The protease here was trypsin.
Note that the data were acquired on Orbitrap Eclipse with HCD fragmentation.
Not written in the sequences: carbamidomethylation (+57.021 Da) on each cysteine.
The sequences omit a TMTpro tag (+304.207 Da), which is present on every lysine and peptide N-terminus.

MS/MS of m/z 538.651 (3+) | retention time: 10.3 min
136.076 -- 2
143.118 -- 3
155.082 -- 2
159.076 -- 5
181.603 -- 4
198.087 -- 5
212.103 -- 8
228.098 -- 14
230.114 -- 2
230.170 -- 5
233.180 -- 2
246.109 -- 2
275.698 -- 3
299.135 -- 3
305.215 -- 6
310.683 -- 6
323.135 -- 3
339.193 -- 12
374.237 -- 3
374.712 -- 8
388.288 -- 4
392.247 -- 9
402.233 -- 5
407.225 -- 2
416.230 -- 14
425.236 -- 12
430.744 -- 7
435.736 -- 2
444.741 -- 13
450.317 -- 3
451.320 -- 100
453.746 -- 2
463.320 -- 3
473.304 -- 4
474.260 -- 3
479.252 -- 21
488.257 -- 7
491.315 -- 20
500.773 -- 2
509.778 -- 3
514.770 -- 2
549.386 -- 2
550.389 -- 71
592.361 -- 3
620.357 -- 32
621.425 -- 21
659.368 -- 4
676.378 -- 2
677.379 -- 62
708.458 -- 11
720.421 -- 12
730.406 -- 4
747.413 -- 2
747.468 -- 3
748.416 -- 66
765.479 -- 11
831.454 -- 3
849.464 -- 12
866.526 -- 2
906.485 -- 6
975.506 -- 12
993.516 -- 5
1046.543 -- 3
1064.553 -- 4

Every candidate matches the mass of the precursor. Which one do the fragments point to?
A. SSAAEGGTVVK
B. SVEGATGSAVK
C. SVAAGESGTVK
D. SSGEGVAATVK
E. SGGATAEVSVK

B - SVEGATGSAVK. Matched b and y ion counts: 5 for A, 16 for B, 8 for C, 5 for D and 5 for E.

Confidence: very strong, 99%
Fragment assignments: internal-TG (159.076) | internal-GAT-H2O (212.103) | internal-TGS-H2O (228.098) | internal-GAT (230.114) | internal-TGS (246.109) | y2++ (275.698) | tag ion (305.215) | y5-H2O++ (374.237) | b1 (392.247) | y1 (451.320) | a2 (463.320) | b2-H2O (473.304) | b2 (491.315) | y2 (550.389) | a3 (592.361) | b3 (620.357) | y3 (621.425) | b4-H2O (659.368) | b4 (677.379) | y4 (708.458) | a5 (720.421) | b5-H2O (730.406) | y5-H2O (747.468) | b5 (748.416) | y5 (765.479) | b6-H2O (831.454) | b6 (849.464) | y6 (866.526) | b7 (906.485) | b8-H2O (975.506) | b8 (993.516) | b9-H2O (1046.543) | b9 (1064.553)